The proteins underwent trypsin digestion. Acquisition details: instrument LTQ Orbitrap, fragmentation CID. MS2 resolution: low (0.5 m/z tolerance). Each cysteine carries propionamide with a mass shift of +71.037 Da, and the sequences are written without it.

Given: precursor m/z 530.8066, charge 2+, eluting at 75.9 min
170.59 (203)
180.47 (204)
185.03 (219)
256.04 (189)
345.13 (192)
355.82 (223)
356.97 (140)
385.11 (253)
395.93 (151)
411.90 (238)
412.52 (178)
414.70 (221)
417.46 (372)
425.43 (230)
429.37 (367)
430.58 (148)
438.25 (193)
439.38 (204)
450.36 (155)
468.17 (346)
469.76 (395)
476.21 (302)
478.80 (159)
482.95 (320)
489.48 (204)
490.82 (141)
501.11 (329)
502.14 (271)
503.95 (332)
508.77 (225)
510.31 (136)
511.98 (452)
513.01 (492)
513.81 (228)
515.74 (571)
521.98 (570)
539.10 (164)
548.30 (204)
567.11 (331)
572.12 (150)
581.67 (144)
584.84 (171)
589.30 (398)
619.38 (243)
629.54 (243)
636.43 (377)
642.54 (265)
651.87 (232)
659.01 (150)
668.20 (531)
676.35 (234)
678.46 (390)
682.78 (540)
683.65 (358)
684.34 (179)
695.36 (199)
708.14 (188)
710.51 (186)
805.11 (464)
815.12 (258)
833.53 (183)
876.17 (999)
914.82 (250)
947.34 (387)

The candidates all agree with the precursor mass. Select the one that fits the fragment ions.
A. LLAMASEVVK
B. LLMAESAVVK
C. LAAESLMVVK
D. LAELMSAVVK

Answer: C
Count the b and y ions that match: 6 for A, 6 for B, 14 for C and 7 for D.

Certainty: firm, 99%
Assigned peaks: 185.03 [b2], 256.04 [b3], 345.13 [y3], 385.11 [b4], 476.21 [y4], 521.98 [prec-H2O++], 567.11 [b6-H2O], 572.12 [y5-NH3], 589.30 [y5], 676.35 [y6], 805.11 [y7], 815.12 [b8], 876.17 [y8], 947.34 [y9]